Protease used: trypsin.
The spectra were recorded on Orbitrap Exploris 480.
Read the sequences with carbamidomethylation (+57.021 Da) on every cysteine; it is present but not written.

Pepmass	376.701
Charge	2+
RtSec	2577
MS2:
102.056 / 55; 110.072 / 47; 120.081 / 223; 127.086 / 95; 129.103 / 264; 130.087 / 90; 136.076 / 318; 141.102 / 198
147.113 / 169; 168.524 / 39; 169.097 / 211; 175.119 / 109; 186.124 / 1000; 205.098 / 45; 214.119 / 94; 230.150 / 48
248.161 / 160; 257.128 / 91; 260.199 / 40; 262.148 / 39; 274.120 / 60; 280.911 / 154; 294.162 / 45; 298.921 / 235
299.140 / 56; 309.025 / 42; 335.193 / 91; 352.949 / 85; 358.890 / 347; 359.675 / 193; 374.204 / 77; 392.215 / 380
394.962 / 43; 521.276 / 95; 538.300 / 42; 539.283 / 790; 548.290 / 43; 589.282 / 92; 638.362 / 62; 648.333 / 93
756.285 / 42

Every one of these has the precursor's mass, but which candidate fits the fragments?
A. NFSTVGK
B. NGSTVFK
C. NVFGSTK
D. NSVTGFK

C, NVFGSTK.

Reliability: confident
Interpreted peaks: 120.08 -> imm F, 129.10 -> y1-H2O+, 130.09 -> y1-NH3+, 147.11 -> y1+, 186.12 -> a2+, 205.10 -> internal FG, 214.12 -> b2+, 230.15 -> y2-H2O+, 248.16 -> y2+, 335.19 -> y3+, 374.20 -> y4-H2O+, 392.22 -> y4+, 521.28 -> y5-H2O+, 539.28 -> y5+